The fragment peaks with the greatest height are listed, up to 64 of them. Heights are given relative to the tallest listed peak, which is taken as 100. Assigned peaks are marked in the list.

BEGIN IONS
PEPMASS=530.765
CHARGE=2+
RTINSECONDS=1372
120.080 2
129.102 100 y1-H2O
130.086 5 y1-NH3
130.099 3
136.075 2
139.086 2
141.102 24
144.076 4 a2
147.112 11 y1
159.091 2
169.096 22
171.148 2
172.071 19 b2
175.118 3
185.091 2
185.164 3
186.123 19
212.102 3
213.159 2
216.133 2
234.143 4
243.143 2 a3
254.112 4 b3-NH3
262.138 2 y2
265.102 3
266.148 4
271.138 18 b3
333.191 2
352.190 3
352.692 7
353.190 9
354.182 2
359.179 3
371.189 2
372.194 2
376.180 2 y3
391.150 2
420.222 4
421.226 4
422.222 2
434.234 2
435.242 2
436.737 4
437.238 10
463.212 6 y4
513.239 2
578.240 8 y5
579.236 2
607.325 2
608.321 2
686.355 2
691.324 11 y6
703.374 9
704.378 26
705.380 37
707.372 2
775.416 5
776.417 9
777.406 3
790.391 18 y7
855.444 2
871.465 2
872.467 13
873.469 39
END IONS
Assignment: NGVVLDSNDK, probability 99%
Elemental formula: C43H73N13O18
Species: Mus musculus
Observed mass: 1059.515 Da
Order not shown by the fragments: N1-G2

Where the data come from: The sample analysed here came from Mus musculus. Quadriceps lysate (1 mg protein) enriched on multiplexed kinase inhibitor beads, then reduced, alkylated and digested with trypsin; C18 cleanup; nanoLC C18 120-min gradient; Orbitrap data-dependent acquisition with HCD. Experimental condition: strain: C57BL/6J; material: quadriceps muscle; extract: multiplexed kinase inhibitor bead enrichment. The proteins were cleaved with trypsin. Tandem mass spectra were obtained on Q Exactive HF by means of HCD fragmentation.